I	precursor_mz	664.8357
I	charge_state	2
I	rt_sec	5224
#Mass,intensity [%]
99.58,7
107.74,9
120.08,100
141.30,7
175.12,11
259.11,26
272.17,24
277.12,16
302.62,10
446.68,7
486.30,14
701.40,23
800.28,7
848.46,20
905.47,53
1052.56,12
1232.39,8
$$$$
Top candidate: (+42.01)-SFFGFNTTLPR - 0.99
PTMs: acetylation on the N-terminus
Elemental formula: C63H89N15O17
Calculated mass: 1327.6561 Da
Explained intensity: 69%
Backbone bonds with an ion: 6 of 10
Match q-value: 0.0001
Neutral mass: 1327.657 Da
Annotation: 120.08 -> imm F; 259.11 -> b2-H2O; 272.17 -> y2; 701.40 -> y6; 848.46 -> y7; 277.12 -> b2; 486.30 -> y4; 1052.56 -> y9; 175.12 -> y1

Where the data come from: Sample origin: Aspergillus brasiliensis CBS 101740. Conditions of this sample: strain: CBS 101740; material: conidia; treatment: untreated control; dose: 0 J/cm2. The digest was prepared with trypsin. The mass spectrometer was Q Exactive HF.